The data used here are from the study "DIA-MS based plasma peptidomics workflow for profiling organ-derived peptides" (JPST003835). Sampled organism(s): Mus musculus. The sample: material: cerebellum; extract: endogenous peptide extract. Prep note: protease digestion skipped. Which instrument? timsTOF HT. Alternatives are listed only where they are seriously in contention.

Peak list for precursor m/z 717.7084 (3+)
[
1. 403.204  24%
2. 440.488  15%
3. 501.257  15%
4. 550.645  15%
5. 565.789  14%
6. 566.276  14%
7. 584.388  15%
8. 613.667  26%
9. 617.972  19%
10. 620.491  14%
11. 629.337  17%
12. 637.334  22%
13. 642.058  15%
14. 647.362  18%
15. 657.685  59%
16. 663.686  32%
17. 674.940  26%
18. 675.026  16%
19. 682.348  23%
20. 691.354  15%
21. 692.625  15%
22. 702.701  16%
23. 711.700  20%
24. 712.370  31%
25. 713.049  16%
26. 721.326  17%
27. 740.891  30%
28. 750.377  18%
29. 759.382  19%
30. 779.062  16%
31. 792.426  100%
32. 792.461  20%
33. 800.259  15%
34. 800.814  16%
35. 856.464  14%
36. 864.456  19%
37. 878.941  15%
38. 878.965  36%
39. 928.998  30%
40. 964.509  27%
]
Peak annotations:
501.26: b8++
711.70: p-H2O+++
759.38: b6
792.43: y7
878.97: b15++
Candidate sequences:
- RWLSSEIEETKPAKTVNY (fairly high, 90%)
Elemental formula: C96H151N25O31
Calculated monoisotopic mass: 2150.1008 Da
Error: +1.2 ppm
Protein match: NADH dehydrogenase [ubiquinone] 1 alpha subcomplex subunit 9, mitochondrial (Ndufa9, Q9DC69)
Species: Mus musculus
Neutral mass: 2150.103 Da
Order not fixed by the main ion series: R1-E6, I7-E8, E9-K11, P12-T15, V16-Y18